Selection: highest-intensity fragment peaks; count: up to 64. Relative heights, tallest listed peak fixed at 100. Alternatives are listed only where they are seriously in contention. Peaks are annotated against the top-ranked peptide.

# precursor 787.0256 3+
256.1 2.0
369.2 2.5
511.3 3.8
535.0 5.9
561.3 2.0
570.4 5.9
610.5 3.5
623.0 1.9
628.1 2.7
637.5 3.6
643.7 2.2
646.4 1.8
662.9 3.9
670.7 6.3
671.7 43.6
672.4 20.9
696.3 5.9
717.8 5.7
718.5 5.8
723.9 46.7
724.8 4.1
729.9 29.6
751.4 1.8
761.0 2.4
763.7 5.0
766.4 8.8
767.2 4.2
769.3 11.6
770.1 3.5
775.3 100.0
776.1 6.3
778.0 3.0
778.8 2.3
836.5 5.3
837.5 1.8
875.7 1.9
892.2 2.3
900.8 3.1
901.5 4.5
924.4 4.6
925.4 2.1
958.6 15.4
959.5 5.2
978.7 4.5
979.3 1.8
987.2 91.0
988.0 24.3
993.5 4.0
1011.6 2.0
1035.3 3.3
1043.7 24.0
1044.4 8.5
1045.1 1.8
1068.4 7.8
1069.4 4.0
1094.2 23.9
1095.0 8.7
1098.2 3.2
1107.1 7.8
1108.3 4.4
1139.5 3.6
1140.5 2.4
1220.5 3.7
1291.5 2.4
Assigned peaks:
mz,ion
511.3,y4
610.5,y5 +V
924.4,y7 +C(triox)Y
1068.4,y9 +GS
1139.5,y10 +A
570.4,y10 2+
643.7,y11 2+ +F
836.5,y14 2+ +DRN
958.6,y16 2+ +DE
987.2,y17 2+ +G
1043.7,y18 2+ +I
1094.2,y19 2+ +T
729.9,y19 3+
1220.5,b11
1291.5,b12 +A
718.5,b14 2+ +GS
1107.1,b20 2+
723.9,y19-H2O 3+
369.2,b4-H2O
775.3,a8
925.4,y7 13C
1069.4,y9 13C
1140.5,y10 13C
Call: ATTIGDEDRNFAGSC(triox)YVHVQK (prob. 85%); or something unlisted (prob. 15%)
Elemental formula: C98H151N29O37S | Mass error: +0.1 ppm | Backbone bonds with an ion: 12 of 20 | Measured neutral mass: 2358.055 Da | Residues the ladder does not order: A1-T2, D6-E7, D8-N10, G13-S14, C15-Y16, H18-Q20

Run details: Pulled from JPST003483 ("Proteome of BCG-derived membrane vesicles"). The biological source of the sample is Mycobacterium tuberculosis variant bovis BCG. Recorded for this sample: strain: BCG; material: membrane vesicles; extract: SDS-PAGE in-gel tryptic digest. The peptides result from digestion with trypsin. The measurements were made on LTQ Orbitrap Velos Pro. Low-resolution MS/MS; allow 0.5 m/z on fragment masses.